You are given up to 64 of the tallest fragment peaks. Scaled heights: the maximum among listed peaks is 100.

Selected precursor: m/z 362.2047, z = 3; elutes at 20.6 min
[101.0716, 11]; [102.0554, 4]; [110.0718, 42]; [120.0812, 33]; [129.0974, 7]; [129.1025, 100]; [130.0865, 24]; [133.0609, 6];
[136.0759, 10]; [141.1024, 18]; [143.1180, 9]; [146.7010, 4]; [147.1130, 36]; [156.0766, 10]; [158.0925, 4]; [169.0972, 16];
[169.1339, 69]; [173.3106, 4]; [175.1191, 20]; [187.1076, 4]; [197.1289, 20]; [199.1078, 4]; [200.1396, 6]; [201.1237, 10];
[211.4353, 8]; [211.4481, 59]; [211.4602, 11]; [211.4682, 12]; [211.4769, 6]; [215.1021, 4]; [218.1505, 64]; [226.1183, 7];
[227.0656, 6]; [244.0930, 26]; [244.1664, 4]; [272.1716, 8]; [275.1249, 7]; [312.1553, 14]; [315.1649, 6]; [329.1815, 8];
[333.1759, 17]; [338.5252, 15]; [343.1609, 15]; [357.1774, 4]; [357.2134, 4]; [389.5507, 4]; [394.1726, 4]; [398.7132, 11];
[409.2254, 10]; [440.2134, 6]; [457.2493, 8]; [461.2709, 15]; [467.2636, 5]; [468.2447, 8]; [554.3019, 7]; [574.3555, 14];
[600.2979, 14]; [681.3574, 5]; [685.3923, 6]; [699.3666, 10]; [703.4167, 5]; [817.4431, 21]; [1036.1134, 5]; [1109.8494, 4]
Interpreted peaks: 147.1130 = y1 +K, 218.1505 = y2 +A, 333.1759 = y3 +D, 461.2709 = y4 +K, 574.3555 = y5 +L, 817.4431 = y7 +DQ, 409.2254 = y7²⁺, 338.5252 = y9³⁺ +PV, 169.0972 = b2 +AP, 129.1025 = y1-H2O, 130.0865 = y1-NH3, 200.1396 = y2-H2O, 201.1237 = y2-NH3, 315.1649 = y3-H2O, 685.3923 = y6-NH3, 141.1024 = a2, 312.1553 = PVD internal, 343.1609 = VDQ internal, 357.1774 = DQL internal, 357.2134 = LKD internal, 440.2134 = PVDQ internal, 101.0716 = imm(Q)
First choice: APVDQLKDAK
Est. probability: 99%
Elemental formula: C47H81N13O16
Share of listed intensity explained: 46%
Backbone bonds with an ion: 8 of 9
Order not fixed by the main ion series: D4-Q5

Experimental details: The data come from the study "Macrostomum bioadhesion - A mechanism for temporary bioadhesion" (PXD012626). The sample is from Macrostomum lignano. The sample: strain: DV1. Protease: trypsin. Spectra were acquired by HCD fragmentation; the instrument was Q Exactive.